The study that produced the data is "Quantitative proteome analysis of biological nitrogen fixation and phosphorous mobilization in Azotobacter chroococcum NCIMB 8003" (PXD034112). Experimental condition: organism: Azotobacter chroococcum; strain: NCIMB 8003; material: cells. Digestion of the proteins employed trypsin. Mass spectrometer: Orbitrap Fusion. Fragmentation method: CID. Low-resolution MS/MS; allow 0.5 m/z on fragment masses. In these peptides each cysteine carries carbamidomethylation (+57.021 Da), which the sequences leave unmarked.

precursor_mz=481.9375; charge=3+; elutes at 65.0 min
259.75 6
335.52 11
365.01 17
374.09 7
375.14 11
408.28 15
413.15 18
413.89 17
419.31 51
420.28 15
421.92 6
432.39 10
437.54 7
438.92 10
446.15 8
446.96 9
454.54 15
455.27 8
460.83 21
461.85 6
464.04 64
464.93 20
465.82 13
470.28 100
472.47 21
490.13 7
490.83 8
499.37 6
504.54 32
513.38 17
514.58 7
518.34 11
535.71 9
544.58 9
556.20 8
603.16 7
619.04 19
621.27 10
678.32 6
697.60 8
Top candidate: ADFHLIQTVMLR (high, 90%)
Formula: C65H106N18O17S | Calculated mass: 1442.7704 Da | Neutral mass: 1442.791 Da
Peak assignments: y4^2 at 259.75 | y6^2 at 374.09 | b7^2 at 413.15 | y3 at 419.31 | y3 isotope at 420.28 | y7-H2O^2 at 421.92 | b8^2 at 464.04 | b9-H2O^2 at 504.54 | b9^2 at 513.38 | y4 at 518.34 | y9^2 or a5 at 556.20